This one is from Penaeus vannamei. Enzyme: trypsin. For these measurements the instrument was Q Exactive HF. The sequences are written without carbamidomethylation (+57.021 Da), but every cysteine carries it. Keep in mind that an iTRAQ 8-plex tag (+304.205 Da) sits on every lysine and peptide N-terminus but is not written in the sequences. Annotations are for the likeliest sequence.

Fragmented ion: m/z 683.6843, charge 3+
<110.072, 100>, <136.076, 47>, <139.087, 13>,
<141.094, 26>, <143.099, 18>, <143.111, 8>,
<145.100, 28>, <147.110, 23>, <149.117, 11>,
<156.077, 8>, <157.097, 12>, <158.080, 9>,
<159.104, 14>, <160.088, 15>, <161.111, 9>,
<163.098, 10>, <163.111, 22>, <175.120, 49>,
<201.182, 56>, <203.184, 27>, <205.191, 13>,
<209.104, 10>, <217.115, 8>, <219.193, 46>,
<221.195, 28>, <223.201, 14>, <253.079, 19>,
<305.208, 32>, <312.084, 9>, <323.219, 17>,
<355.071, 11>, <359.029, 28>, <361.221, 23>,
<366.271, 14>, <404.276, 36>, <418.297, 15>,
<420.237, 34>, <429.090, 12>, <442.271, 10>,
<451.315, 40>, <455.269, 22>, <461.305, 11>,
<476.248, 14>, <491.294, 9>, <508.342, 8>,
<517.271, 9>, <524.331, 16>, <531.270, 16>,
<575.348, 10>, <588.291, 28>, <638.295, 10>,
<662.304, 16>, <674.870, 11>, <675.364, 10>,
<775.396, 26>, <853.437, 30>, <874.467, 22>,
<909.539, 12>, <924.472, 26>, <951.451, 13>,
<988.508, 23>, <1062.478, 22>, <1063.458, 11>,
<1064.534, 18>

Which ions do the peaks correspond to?
m/z 175.120: y1
m/z 361.221: y3
m/z 476.248: y4
m/z 662.304: y6
m/z 775.396: y7
m/z 874.467: y8
m/z 988.508: y9
m/z 461.305: b2
m/z 575.348: b3
m/z 853.437: b5
m/z 924.472: b6
m/z 531.270: b7 2+
m/z 588.291: b8 2+
m/z 110.072: H immonium
m/z 136.076: Y immonium

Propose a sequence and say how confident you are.
GVNYDAHNVLADDSVR (98%)

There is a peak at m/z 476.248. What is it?
m/z 476.248 = y4; the last 4 residues (DSVR), charge 1+.

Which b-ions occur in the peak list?
b2, b3, b5, b6, b7 and b8.